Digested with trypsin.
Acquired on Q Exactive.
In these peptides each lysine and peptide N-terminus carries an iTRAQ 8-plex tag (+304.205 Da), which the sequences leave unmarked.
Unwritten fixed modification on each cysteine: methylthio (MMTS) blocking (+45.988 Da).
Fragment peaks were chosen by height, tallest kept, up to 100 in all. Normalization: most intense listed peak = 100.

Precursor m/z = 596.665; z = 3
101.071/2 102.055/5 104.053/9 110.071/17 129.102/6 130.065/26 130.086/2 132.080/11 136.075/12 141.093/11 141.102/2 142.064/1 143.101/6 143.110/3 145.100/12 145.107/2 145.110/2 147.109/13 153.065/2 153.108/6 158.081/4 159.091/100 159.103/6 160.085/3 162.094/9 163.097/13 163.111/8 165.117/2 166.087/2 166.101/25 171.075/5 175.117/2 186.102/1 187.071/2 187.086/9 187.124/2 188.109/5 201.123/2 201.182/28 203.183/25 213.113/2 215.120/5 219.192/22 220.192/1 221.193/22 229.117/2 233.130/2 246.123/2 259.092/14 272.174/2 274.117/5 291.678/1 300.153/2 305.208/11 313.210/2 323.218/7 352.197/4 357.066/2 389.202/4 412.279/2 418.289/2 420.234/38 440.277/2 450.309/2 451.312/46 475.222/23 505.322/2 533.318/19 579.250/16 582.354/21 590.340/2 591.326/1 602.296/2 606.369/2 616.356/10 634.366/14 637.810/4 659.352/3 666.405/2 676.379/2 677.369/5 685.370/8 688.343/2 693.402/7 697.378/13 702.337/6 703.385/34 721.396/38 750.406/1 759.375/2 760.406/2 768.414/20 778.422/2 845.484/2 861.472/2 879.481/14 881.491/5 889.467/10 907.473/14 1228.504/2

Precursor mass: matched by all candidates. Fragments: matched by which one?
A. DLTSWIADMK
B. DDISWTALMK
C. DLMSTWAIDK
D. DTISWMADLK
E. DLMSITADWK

A, namely DLTSWIADMK.

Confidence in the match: confident, 99%
Ions assigned: immonium M at 104.053, immonium W at 159.091, int(AD) at 187.071, int(SW-CO) at 246.123, int(SW) at 274.117, y2(2+) at 291.678, int(IAD) at 300.153, whole tag at 305.208, b1 at 420.234, y1 at 451.312, a2 at 505.322, b2 at 533.318, y2 at 582.354, a3 at 606.369, b3-H2O at 616.356, b3 at 634.366, a4 at 693.402, y3 at 697.378, b4-H2O at 703.385, b4 at 721.396, y4-H2O at 750.406, y4 at 768.414, a5 at 879.481, y5 at 881.491, b5-H2O at 889.467, b5 at 907.473